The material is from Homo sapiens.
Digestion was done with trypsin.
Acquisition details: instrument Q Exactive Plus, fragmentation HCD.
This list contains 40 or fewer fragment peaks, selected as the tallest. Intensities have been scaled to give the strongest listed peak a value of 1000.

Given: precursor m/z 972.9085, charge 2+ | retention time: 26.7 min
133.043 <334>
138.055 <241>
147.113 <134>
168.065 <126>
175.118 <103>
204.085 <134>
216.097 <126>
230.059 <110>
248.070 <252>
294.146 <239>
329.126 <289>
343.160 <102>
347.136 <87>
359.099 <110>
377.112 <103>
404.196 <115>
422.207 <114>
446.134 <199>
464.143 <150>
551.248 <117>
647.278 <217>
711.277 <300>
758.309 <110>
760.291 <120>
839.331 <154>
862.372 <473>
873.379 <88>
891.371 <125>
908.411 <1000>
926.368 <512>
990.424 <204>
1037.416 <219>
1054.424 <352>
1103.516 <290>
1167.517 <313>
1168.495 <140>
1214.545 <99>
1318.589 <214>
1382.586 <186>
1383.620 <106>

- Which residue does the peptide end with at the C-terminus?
  K, that is, lysine.

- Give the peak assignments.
  147.113	y1 +K
294.146	y2 +M(ox)
422.207	y3 +Q
551.248	y4 +E
711.277	y5 +C(cam)
839.331	y6 +Q
926.368	y7 +S
1054.424	y8 +Q
1167.517	y9 +L
1382.586	y11 +SQ
347.136	b3 +VSC(cam)
891.371	b8
404.196	y3-H2O
647.278	y5-CH4SO
862.372	y7-CH4SO
990.424	y8-CH4SO
1103.516	y9-CH4SO
329.126	b3-H2O
760.291	b7-H2O
873.379	b8-H2O
359.099	C(cam)SE-H2O internal
377.112	C(cam)SE internal
464.143	SC(cam)SE internal
133.043	imm(C(cam))

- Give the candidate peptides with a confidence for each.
  VSC(cam)SESQLQSQC(cam)EQM(ox)K (99%)

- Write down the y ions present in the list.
  y1, y2, y3, y4, y5, y6, y7, y8, y9 and y11.

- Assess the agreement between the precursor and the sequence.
  Theoretical m/z = 972.9084, thus error = +0.1 ppm.

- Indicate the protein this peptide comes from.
  Coiled-coil domain-containing protein 186 (CCDC186, Q7Z3E2), residues 616 to 631.

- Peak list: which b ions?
  b3 and b8.